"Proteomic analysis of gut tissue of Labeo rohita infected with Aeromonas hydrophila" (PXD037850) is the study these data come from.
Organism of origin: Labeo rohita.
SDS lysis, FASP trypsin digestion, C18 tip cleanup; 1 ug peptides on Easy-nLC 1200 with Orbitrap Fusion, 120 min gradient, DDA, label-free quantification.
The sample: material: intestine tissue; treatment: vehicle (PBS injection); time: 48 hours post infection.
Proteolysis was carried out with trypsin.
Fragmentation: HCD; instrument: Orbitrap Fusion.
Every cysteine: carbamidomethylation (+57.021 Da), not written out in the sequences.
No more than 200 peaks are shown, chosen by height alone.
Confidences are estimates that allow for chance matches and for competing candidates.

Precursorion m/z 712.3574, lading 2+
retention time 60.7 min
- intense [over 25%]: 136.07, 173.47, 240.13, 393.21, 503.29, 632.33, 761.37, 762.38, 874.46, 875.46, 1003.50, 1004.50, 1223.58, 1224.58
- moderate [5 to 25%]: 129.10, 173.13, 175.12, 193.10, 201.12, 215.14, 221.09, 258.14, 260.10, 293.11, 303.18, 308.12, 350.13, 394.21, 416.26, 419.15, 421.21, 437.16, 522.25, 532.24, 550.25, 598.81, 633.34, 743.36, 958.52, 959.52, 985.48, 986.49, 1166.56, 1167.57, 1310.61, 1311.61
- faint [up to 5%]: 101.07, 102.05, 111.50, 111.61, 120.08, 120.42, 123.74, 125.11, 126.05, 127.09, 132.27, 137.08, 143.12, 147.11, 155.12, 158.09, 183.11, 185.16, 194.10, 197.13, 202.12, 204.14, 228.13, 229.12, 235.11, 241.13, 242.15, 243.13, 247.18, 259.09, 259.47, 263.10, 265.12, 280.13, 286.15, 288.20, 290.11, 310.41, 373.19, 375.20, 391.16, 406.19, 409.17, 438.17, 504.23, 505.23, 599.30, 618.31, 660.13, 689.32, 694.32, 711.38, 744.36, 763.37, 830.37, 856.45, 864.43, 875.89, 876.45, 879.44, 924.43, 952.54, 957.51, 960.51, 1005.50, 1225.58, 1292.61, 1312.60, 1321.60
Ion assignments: y(6) = 761.37; y(7) = 874.46; y(8) = 1003.50; y(10) = 1223.58; imm Y = 136.07; y(5) = 632.33; y(8) iso1 = 1004.50; y(4) = 503.29; y(7) iso1 = 875.46; b(3)-18 = 240.13; a(4) = 393.21; y(10) iso1 = 1224.58; y(6) iso1 = 762.38; y(11) = 1310.61; a(2) = 173.13; int SGYE = 437.16; int GY-28 = 193.10; b(2) = 201.12; y(11) iso1 = 1311.61; y(1) = 175.12; int GYE = 350.13; y(9) = 1166.56; y(8)-18 = 985.48; b(5) = 550.25; b(3) = 258.14; int GY = 221.09; y(9) iso1 = 1167.57; int YE = 293.11; int SGY = 308.12; a(5) = 522.25; b(5)-18 = 532.24; y(8)-18 iso1 = 986.49; y(2) = 303.18; y(5) iso1 = 633.34; a(4) iso1 = 394.21; y(6)-18 = 743.36; y(3) = 416.26; int EI-28 = 215.14; b(4) = 421.21; y(11)-18 = 1292.61; y(10) iso2 = 1225.58; int EI = 243.13; imm Y iso1 = 137.08; int YEI = 406.19; b(2)-18 = 183.11; int YE-28 = 265.12; y(2)-17 = 286.15; b(3)-18 iso1 = 241.13; y(8) iso2 = 1005.50; y(6)-18 iso1 = 744.36; y(7)-18 = 856.45; b(2) iso1 = 202.12; int EE = 259.09; int SGYE iso1 = 438.17; int SGY-18 = 290.11; int GY-28 iso1 = 194.10; imm E = 102.05; y(1)-17 = 158.09; imm Q = 101.07
Ranking:
- LSGYEIEESIQR: 99%
Modifications: none
Chemical formula: C61H98N16O23
Precursor mass error: +0.8 ppm
Intensity explained: 83%
Cleavages seen: 11 of 11
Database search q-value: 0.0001
Precursor neutral mass: 1422.700 Da